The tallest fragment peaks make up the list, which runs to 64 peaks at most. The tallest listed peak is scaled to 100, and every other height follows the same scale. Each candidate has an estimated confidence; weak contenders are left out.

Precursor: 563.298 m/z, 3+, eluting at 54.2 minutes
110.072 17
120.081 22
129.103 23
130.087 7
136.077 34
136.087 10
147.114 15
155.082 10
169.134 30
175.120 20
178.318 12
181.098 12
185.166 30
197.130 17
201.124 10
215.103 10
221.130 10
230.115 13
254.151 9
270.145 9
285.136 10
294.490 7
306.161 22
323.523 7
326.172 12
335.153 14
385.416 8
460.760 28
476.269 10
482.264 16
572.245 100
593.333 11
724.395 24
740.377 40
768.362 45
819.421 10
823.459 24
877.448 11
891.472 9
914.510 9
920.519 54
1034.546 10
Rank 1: DRGNEPVPVEITAYK
Match probability: 99%
Formula: C74H118N20O25; Theoretical neutral mass: 1686.8577 Da; Intensity explained: 60%; Bonds covered: 7 of 14
Fragment assignments:
110.072 17 none
120.081 22 none
129.103 23 y1-H2O
130.087 7 y1-NH3
136.077 34 Imm-Y
136.087 10 none
147.114 15 y1
155.082 10 none
169.134 30 int. PV-CO
175.120 20 none
178.318 12 none
181.098 12 none
185.166 30 none
197.130 17 int. PV
201.124 10 none
215.103 10 none
221.130 10 none
230.115 13 none
254.151 9 none
270.145 9 none
285.136 10 none
294.490 7 none
306.161 22 none
323.523 7 none
326.172 12 int. EPV
335.153 14 b6(2+)
385.416 8 none
460.760 28 y8(2+)
476.269 10 none
482.264 16 y4
572.245 100 b5
593.333 11 none
724.395 24 y6
740.377 40 a7
768.362 45 b7
819.421 10 none
823.459 24 y7
877.448 11 none
891.472 9 none
914.510 9 none
920.519 54 y8
1034.546 10 none

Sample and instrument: Digested with trypsin. For these measurements the instrument was Orbitrap Fusion Lumos and fragmentation was done by HCD.